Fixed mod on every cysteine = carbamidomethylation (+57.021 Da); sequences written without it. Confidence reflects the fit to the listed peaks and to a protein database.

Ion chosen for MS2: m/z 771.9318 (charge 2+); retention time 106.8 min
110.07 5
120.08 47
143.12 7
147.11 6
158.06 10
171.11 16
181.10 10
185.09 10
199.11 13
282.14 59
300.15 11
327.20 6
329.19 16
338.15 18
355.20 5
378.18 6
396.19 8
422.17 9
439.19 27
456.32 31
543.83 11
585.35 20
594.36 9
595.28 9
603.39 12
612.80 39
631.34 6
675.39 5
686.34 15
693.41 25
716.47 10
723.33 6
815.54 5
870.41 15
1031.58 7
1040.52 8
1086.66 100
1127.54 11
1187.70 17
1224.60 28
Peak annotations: imm F = 120.08 | y1 = 147.11 | b1 = 158.06 | int(PT-CO) = 171.11 | int(PT-H2O) = 181.10 | int(PS) = 185.09 | int(PT) = 199.11 | int(PTT-H2O) = 282.14 | int(PTT) = 300.15 | b3-H2O = 338.15 | b4-H2O = 439.19 | y4 = 456.32 | y10^2+ = 543.83 | y11-H2O^2+ = 585.35 | y11^2+ = 594.36 | y5 = 603.39 | int(PSSVIF) = 631.34 | y13^2+ = 693.41 | y6 = 716.47 | y7 = 815.54 | y10 = 1086.66 | y11 = 1187.70
Best hit: [Carbamyl]-NPTTPSSVIFPLVK
Probability correct: 99%
Error: +2.4 ppm; Backbone bonds with an ion: 8 of 13; Protein: Mis18-binding protein 1 (MIS18BP1, Q6P0N0); Residues: 1021-1034; Species: Homo sapiens; Precursor neutral mass: 1541.849 Da

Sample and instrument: The sample derives from Homo sapiens. Sample details: strain: U2OS; treatment: hydroxyurea; time: 24 h; extract: His10-SUMO-2 conjugate purification (denaturing). Proteins were digested with trypsin. Which fragmentation method? HCD.